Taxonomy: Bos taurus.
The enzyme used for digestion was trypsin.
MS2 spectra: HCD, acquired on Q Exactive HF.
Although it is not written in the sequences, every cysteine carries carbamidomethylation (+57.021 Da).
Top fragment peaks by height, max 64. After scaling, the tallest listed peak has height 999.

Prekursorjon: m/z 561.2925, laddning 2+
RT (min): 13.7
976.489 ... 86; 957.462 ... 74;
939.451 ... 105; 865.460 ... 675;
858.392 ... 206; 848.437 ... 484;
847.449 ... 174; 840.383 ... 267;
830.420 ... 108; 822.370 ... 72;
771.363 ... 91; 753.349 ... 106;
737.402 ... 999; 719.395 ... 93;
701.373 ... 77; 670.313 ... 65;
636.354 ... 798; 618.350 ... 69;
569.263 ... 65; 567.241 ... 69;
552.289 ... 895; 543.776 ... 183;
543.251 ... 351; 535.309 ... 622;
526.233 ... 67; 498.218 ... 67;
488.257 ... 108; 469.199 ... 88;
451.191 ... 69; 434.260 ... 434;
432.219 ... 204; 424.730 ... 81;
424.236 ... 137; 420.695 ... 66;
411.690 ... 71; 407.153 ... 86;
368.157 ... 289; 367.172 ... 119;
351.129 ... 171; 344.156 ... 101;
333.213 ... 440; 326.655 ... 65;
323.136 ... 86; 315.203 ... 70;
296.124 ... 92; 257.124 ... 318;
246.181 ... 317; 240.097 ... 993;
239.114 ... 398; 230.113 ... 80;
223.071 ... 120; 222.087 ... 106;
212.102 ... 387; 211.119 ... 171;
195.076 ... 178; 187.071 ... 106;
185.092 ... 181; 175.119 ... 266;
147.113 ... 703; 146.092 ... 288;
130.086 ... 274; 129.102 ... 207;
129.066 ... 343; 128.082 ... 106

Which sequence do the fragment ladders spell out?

With m/z 561.2925 and charge 2+, the precursor has a neutral mass of 1120.570 Da.

y series, read from the C-terminus, beginning at water plus a proton (19.018):
y1 147.113: +128.095 = K
y2 246.181: +99.068 = V
y3 333.213: +87.032 = S
y4 434.260: +101.047 = T
y5 535.309: +101.049 = T
y6 636.354: +101.045 = T
y7 737.402: +101.048 = T
y8 865.460: +128.058 = Q
Step from the last y ion to MH+: 256.12 = perhaps Q + Q

These steps get as far as {256.12}QTTTTSVK, leaving the gaps open.

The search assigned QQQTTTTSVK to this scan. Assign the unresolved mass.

QQ weighs 256.117, for the gap of 256.12.
Total: 1120.572 Da calculated, 1120.570 Da from the precursor.

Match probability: 0.99
Explained peaks: [(737.402, "y7"), (240.097, "b2-NH3"), (552.289, "prec-H2O 2+"), (636.354, "y6"), (147.113, "y1"), (865.460, "y8"), (535.309, "y5"), (848.437, "y8-NH3"), (333.213, "y3"), (434.260, "y4"), (239.114, "b2-H2O"), (212.102, "int QT-H2O"), (257.124, "b2"), (246.181, "y2"), (368.157, "b3-NH3"), (130.086, "y1-NH3"), (129.102, "y1-H2O"), (858.392, "b8-H2O"), (847.449, "y8-H2O"), (367.172, "b3-H2O"), (488.257, "y9-H2O 2+"), (719.395, "y7-H2O"), (771.363, "b7-H2O"), (469.199, "b4-NH3"), (976.489, "y9-NH3"), (230.113, "int QT"), (957.462, "b9-H2O"), (315.203, "y3-H2O"), (618.350, "y6-H2O"), (569.263, "b5-H2O"), (670.313, "b6-H2O")]